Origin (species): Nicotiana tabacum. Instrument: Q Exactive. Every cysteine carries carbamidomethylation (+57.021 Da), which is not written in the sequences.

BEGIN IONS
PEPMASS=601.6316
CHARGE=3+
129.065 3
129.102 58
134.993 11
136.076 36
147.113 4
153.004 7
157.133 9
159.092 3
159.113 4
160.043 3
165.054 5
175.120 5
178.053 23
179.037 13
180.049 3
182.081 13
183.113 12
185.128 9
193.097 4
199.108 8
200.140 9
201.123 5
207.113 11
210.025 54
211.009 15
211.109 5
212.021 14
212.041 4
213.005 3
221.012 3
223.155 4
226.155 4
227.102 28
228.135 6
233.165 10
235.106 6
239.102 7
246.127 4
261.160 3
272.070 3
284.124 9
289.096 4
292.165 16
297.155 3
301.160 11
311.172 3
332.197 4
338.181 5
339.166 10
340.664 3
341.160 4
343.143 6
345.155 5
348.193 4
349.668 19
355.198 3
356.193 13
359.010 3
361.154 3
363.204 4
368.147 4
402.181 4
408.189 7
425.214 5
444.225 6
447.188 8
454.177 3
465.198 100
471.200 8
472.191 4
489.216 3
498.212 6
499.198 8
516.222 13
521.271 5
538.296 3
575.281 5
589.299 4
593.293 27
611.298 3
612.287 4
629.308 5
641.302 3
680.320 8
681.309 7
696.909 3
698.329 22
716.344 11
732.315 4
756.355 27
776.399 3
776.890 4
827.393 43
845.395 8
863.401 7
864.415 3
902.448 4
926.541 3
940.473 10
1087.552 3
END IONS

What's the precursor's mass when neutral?
In daltons, 1801.873, from (m/z − 1.00728) × 3.

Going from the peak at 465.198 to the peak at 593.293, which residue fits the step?
Gap of 128.095 observed, consistent with residue mass 128.095 for lysine (K).

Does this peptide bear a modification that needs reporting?
No modification to report.

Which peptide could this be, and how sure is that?
QVQCISFIAYKPEGY
Confidence in the match: 0.99

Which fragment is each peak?
y1 = 182.08, y2 = 239.10, y3 = 368.15, y4 = 465.20, y5 = 593.29, y6 = 756.36, y7 = 827.39, y8 = 940.47, y9 = 1087.55, b2 = 228.14, b3 = 356.19, b4 = 516.22, b5 = 629.31, b6 = 716.34, b7 = 863.40, y4-H2O = 447.19, y5-H2O = 575.28, b2-NH3 = 211.11, b3-H2O = 338.18, b3-NH3 = 339.17, b4-H2O = 498.21, b4-NH3 = 499.20, b5-H2O = 611.30, b5-NH3 = 612.29, b6-H2O = 698.33, b7-H2O = 845.40, a2 = 200.14, internal-IA-CO = 157.13, internal-IS-H2O = 183.11, internal-IA = 185.13, internal-PE-CO = 199.11, internal-IS = 201.12, internal-SF-CO = 207.11, internal-KP = 226.16, internal-PE = 227.10, internal-FI-CO = 233.17, internal-SF = 235.11, internal-FI = 261.16, internal-PEG = 284.12, internal-QC = 289.10, internal-YK = 292.17, internal-FIA = 332.20, internal-CIS-H2O = 343.14, internal-ISF = 348.19, internal-KPE = 355.20, internal-CIS = 361.15, internal-AYK = 363.20, internal-QCI = 402.18, internal-QCIS = 489.22, Y immonium = 136.08, b7 M+1 = 864.42

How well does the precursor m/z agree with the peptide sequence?
Error +1.1 ppm vs. calculated m/z 601.6309.

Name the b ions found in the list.
b2, b3, b4, b5, b6 and b7.

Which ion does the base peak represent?
Assignment for m/z 465.198: y4, i.e. the last 4 residues (PEGY), charge 1+.

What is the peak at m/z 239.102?
m/z 239.102 is assigned as y2, that is, the last 2 residues (GY), charge 1+.